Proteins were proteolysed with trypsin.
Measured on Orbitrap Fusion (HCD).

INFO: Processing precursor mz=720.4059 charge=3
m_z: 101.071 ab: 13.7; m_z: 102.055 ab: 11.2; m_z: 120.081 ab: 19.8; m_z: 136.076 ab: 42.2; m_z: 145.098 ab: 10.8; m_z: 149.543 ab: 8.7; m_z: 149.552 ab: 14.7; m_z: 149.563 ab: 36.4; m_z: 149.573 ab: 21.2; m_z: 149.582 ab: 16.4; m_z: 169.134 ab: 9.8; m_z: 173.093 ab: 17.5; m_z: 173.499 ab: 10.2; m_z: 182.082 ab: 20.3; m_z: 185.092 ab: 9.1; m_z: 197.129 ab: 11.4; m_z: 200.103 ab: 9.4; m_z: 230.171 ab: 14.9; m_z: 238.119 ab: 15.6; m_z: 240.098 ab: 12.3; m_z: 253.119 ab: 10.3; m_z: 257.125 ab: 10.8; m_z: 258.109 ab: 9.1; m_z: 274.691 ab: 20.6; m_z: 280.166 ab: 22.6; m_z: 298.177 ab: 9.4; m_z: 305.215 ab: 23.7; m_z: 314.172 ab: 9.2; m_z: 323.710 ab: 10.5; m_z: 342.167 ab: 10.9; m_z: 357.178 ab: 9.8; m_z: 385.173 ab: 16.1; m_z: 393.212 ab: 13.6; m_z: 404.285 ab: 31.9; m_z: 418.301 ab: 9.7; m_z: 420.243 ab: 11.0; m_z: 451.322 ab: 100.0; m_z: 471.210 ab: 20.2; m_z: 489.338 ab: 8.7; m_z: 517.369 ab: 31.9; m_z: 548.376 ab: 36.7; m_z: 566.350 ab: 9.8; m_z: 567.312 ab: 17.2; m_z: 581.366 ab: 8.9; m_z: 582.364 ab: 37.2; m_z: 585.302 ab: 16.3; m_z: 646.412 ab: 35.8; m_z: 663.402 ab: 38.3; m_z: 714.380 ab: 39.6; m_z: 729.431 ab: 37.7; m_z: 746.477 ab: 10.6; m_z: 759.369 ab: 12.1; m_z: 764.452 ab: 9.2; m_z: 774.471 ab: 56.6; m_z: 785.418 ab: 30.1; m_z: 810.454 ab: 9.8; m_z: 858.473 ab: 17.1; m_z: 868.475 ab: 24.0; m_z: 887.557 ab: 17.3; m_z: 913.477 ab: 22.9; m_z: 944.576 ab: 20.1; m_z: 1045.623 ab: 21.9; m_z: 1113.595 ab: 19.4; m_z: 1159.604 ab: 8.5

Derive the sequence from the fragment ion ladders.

Precursor (3+) at m/z 720.4059: neutral mass 2158.196 Da.

Starting from water plus a proton (19.018), the y series reads from the C-terminus:
y1 451.322: +432.304 = K(+304.21)
y2 566.350: +115.028 = D
y3 663.402: +97.052 = P
y4 764.452: +101.050 = T
From the final y ion to the full peptide (MH+): 1394.75 = a gap, not read here

b series, read from the N-terminus, starting from a proton (1.007):
b1 420.243: +419.236 = D with the terminal +304.21
b2 567.312: +147.069 = F
b3 714.380: +147.068 = F
b4 785.418: +71.038 = A
b5 913.477: +128.059 = Q

The complement of y 764.452 lies 482.28 from b 913.477: a gap, not read here

Reading, N- to C-terminus: (+304.21)-DFFAQ[482.28]TPDK(+304.21) (unresolved stretches are given as masses).

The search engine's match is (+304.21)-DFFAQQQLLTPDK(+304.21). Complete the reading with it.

- QQLL: calculated 482.285, observed 482.28
Its calculated mass is 2158.192 Da, and the precursor gives 2158.196.

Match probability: 99%
Fragment annotation: imm(Q) at 101.071, imm(F) at 120.081, cleaved tag at 305.215, b1 at 420.243, y1 at 451.322, y2 at 566.350, b2 at 567.312, y3 at 663.402, b3 at 714.380, y4 at 764.452, b4 at 785.418, b5 at 913.477
Another precursor seems to contribute: (+304.21)-VIEQLGTPSAEFMK(+304.21), charge 3, m/z 720.07; its peaks: b2 at 517.369, y2 at 582.364, b3 at 646.412, y3 at 729.431, b4 at 774.471, y4 at 858.473, b5 at 887.557, b6 at 944.576, b7 at 1045.623, y7 at 1113.595